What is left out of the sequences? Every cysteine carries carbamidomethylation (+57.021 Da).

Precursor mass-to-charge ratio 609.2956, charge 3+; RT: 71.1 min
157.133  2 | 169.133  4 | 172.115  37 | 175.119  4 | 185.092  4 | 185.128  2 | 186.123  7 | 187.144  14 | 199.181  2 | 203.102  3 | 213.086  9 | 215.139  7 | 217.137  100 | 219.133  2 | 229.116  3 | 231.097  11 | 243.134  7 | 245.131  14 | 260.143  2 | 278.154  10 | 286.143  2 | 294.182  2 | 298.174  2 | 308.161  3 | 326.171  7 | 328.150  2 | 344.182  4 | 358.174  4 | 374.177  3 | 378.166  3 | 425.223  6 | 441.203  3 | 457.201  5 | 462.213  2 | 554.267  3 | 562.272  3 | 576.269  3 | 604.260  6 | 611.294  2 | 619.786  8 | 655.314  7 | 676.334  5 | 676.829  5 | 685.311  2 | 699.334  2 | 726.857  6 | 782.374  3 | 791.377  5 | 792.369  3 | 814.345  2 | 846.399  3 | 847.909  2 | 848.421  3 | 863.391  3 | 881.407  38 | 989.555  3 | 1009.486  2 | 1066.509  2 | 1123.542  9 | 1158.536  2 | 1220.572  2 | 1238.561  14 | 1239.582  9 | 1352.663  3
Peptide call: MIETIDGGKPETEFMK (near certain)
Mods: none
Chemical formula: C79H128N18O27S2
Calculated monoisotopic mass: 1824.8638 Da
Backbone bonds with an ion: 13 of 15
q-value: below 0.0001
Species: Cupriavidus metallidurans
Matched peaks: 186.12 GK internal | 187.14 TI-CO internal | 203.10 ET-CO internal | 213.09 ET-H2O internal | 215.14 TI internal | 217.14 a2+ | 229.12 ID internal | 231.10 ET internal | 243.13 IE internal | 245.13 b2+ | 260.14 y2-H2O+ | 278.15 y2+ | 326.17 IET-H2O internal | 328.15 PET internal | 344.18 IET internal | 358.17 DGGK internal | 374.18 b3+ | 378.17 TEF internal | 425.22 y3+ | 441.20 y7++ | 554.27 y4+ | 562.27 y10++ | 604.26 PETEF internal | 619.79 y11++ | 655.31 y5+ | 676.33 y12++ | 676.83 y12++ 13C | 685.31 b6-H2O+ | 726.86 y13++ | 782.37 y14-H2O++ | 791.38 y14++ | 847.91 y15++ | 863.39 y7-H2O+ | 881.41 y7+ | 1009.49 y8+ | 1066.51 y9+ | 1123.54 y10+ | 1220.57 y11-H2O+ | 1238.56 y11+

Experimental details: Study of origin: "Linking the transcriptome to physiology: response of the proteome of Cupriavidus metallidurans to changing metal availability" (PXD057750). Sampled organism(s): Cupriavidus metallidurans CH34. Experimental condition: medium: Tris-buffered mineral salt medium with sodium gluconate. The proteins had been digested by trypsin. Instrument: Orbitrap Exploris 480 (fragmentation by HCD).